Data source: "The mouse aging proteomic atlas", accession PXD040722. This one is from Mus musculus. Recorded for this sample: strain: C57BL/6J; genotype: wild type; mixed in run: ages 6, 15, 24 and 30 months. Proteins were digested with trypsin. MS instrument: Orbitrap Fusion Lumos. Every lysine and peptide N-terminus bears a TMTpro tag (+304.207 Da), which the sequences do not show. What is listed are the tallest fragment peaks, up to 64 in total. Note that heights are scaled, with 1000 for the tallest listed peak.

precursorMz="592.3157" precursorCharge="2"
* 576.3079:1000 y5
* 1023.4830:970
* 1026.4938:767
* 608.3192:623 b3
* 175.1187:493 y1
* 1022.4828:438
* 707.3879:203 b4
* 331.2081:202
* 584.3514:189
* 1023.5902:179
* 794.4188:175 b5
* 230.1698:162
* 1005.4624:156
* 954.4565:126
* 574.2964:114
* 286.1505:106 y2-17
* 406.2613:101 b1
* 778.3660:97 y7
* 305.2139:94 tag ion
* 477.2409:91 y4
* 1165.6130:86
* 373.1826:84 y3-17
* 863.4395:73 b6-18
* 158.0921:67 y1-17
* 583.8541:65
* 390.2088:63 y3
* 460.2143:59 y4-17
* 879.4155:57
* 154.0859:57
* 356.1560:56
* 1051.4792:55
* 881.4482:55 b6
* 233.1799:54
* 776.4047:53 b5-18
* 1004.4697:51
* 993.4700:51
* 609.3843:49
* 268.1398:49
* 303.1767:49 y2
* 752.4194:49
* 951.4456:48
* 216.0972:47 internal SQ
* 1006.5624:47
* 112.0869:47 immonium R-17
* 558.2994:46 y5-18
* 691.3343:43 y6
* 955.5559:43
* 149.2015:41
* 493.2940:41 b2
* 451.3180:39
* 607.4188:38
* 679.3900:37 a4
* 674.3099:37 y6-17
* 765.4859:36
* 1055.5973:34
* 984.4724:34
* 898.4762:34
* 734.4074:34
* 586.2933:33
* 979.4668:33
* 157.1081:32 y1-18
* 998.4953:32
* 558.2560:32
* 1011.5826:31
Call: TSDVSSQR
How sure: confident, 99%
Molecular formula: C41[13C]7H83N13[15N]2O19; Calculated monoisotopic mass: 1182.6165 Da; Precursor mass error: +0.3 ppm; Bonds covered: 7 of 7; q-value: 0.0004; Source protein: High affinity cAMP-specific and IBMX-insensitive 3',5'-cyclic phosphodiesterase 8A (Pde8a, O88502); Order not fixed by the main ion series: none